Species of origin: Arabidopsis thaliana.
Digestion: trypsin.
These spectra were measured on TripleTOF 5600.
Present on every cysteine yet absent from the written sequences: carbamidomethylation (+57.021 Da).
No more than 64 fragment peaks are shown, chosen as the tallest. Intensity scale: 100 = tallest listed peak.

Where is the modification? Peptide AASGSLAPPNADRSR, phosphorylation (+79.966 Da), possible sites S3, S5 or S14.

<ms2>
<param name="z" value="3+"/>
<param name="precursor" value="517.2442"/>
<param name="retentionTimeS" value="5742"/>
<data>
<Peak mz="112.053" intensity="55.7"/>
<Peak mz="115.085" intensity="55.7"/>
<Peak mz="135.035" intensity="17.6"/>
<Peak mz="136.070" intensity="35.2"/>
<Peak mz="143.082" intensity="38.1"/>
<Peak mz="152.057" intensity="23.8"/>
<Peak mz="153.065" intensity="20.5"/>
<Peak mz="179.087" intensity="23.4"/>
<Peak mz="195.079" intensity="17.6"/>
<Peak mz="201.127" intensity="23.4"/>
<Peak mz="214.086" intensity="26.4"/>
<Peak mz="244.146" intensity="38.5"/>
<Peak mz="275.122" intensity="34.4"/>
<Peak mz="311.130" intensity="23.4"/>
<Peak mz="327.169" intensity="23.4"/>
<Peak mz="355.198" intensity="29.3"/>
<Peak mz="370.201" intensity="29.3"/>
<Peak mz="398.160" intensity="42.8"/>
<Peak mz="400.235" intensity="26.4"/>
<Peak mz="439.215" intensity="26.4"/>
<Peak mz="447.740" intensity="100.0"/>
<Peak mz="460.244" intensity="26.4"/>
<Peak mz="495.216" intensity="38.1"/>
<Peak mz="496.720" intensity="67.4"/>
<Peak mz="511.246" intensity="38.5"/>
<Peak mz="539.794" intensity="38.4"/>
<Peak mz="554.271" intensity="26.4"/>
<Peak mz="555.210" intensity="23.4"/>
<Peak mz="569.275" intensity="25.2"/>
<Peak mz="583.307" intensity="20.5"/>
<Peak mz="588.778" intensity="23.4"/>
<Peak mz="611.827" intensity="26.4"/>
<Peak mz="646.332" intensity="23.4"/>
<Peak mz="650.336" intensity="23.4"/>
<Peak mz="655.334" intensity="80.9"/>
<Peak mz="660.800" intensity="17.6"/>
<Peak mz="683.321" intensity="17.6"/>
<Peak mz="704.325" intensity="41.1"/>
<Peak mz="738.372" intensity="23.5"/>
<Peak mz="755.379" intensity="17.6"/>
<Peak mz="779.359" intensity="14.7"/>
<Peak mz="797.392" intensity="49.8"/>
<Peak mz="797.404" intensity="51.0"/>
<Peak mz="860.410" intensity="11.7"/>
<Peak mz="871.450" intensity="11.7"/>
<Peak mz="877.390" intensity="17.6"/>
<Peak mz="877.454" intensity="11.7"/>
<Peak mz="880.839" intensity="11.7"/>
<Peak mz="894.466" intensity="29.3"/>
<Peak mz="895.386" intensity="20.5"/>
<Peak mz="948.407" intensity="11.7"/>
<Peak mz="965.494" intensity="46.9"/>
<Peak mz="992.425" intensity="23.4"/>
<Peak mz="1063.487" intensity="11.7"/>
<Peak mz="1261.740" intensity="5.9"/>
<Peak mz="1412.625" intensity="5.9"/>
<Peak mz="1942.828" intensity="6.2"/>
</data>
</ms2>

Modification at S14 explains y8²⁺ at 496.720, y10²⁺ at 588.778 and y8 at 992.425; modification at S5 does not. Putting the modification on S14 matches y8²⁺ at 496.720, y10²⁺ at 588.778 and y8 at 992.425; putting it on S3 does not. The modification is on S14: AASGSLAPPNADRS[+79.9663]R.

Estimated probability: 0.99
Marked peaks: b8 655.334 | y8²⁺ 496.720 | a2 115.085 | y7-H3PO4 797.404 | y9-H3PO4 965.494 | y13²⁺ 704.325 | parent-H2O³⁺ 511.246 | y10-H3PO4²⁺ 539.794 | b2 143.082 | y8-H3PO4 894.466 | y3-H3PO4 400.235 | int. PNADR 554.271 | y12-H3PO4²⁺ 611.827 | y10²⁺ 588.778 | y8 992.425 | y11-H3PO4²⁺ 583.307 | y7 895.386 | y12²⁺ 660.800 | y9 1063.487